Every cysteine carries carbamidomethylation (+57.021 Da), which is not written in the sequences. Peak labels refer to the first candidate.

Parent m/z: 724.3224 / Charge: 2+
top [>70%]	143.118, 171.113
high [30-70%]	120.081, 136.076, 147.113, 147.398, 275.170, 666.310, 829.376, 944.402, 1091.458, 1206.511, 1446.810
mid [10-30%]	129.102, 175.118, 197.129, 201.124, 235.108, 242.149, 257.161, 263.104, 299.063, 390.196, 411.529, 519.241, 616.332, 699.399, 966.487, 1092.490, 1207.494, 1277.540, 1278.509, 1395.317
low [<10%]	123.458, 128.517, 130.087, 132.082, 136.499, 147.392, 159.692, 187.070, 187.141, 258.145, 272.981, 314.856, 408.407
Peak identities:
147.113  y1 +K
275.170  y2 +Q
390.196  y3 +D
519.241  y4 +E
666.310  y5 +F
829.376  y6 +Y
944.402  y7 +D
1091.458  y8 +F
1206.511  y9 +D
1277.540  y10 +A
171.113  b2 +GL
242.149  b3 +A
129.102  y1-H2O
130.087  y1-NH3
257.161  y2-H2O
258.145  y2-NH3
143.118  a2
187.070  internal-AD
235.108  internal-DF-CO
263.104  internal-DF
120.081  imm. F
136.076  imm. Y
Peptide call: GLADFDYFEDQK (confidence 99%)
Modified residues: none | Monoisotopic mass: 1446.6303 Da | Mass error: -0.1 ppm | Explained intensity: 67% | Bonds covered: 10 of 11 | From protein: Damage-control phosphatase ARMT1 (LOC113505543, A0A7E5WTF8) | Species: Trichoplusia ni | Order not fixed by the main ion series: G1-L2

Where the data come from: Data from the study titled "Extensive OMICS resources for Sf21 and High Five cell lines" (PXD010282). The study's record names Spodoptera frugiperda and Trichoplusia ni. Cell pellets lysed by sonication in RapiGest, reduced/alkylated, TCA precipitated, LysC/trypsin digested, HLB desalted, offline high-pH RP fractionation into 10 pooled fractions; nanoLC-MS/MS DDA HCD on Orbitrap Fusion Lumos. Sample details: strain: High Five; material: cells; extract: tryptic peptides, high pH reversed-phase prefractionated; method: MaxQuant Andromeda peak list, HCD FTMS. Enzyme: trypsin. The peak lists were processed by MaxQuant, which moves fragments of known charge to their 1+ m/z.